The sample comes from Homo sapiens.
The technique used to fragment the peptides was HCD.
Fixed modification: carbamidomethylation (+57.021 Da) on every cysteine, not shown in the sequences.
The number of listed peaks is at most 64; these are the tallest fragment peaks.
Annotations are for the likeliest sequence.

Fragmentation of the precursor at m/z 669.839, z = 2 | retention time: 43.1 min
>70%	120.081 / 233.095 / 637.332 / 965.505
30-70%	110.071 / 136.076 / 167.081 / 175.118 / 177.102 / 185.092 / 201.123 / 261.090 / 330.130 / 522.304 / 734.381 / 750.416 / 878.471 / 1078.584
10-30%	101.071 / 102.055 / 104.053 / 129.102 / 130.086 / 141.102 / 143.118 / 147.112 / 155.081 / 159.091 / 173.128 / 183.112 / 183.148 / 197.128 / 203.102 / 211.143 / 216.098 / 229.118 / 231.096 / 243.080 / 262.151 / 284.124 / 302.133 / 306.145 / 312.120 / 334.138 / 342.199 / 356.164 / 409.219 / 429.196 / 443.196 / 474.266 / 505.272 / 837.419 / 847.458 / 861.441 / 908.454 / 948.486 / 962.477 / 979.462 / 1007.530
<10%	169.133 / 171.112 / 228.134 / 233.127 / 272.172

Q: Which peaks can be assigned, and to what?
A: 175.118 y1 +R, 262.151 y2 +S, 409.219 y3 +F, 522.304 y4 +L, 637.332 y5 +D, 750.416 y6 +L, 878.471 y7 +Q, 965.505 y8 +S, 1078.584 y9 +L, 261.090 b2 +EM, 505.272 y4-17, 861.441 y7-17, 948.486 y8-17, 243.080 b2-18, 356.164 b3-18, 443.196 b4-18, 102.055 a1, 233.095 a2, 173.128 internal LS-28, 183.112 internal LS-18, 201.123 internal LS, 216.098 internal SQ, 229.118 internal LD, 101.071 imm(Q), 104.053 imm(M), 120.081 imm(F)

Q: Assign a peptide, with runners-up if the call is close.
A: EMLSQLDLFSR
Confidence: 99%

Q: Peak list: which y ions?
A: y1, y2, y3, y4, y5, y6, y7, y8 and y9.

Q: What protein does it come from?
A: Immunoglobulin-binding protein 1 (IGBP1, P78318), residues 54 to 64.

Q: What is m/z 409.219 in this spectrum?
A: m/z: 409.219 | Ion: y3 | Description: the last 3 residues (FSR), charge 1+

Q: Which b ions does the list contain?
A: b2.